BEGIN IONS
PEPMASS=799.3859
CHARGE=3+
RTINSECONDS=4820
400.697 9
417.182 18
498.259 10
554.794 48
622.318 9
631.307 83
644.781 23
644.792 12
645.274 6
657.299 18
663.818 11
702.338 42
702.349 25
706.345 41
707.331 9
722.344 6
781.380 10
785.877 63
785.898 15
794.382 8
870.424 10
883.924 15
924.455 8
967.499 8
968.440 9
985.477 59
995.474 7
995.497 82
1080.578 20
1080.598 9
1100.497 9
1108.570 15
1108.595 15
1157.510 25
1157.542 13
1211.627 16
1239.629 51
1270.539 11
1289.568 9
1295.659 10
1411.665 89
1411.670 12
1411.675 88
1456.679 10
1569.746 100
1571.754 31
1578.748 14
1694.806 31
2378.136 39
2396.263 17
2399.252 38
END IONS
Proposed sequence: IN(+0.98)GYHAPLGAIMGDWPAPDNSAK (prob. 85%)
Modified residues: deamidation on N2
Chemical formula: C107H158N28O33S
Theoretical neutral mass: 2395.1267 Da
Share of listed intensity explained: 49%
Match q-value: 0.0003
Measured neutral mass: 2395.136 Da
Residues the ladder does not order: I1-A6, P7-G9, W15-P16, P18-K23
Matched peaks: 631.31 -> y6, 995.50 -> b10, 985.48 -> y9, 1239.63 -> b12, 554.79 -> b11++, 702.34 -> y7, 706.35 -> b14++, 1694.81 -> b16, 1157.51 -> y11, 644.78 -> y12++, 1080.58 -> a11, 657.30 -> b6, 417.18 -> internal IMGD, 1211.63 -> a12, 1108.57 -> b11, 1411.67 -> b14, 1270.54 -> y12-H2O, 498.26 -> b10++, 870.42 -> y17++, 781.38 -> y8-H2O, 1100.50 -> y10, 968.44 -> y9-NH3, 967.50 -> a10, 924.46 -> b9

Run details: Protein digestion was performed with trypsin. MS instrument: timsTOF HT.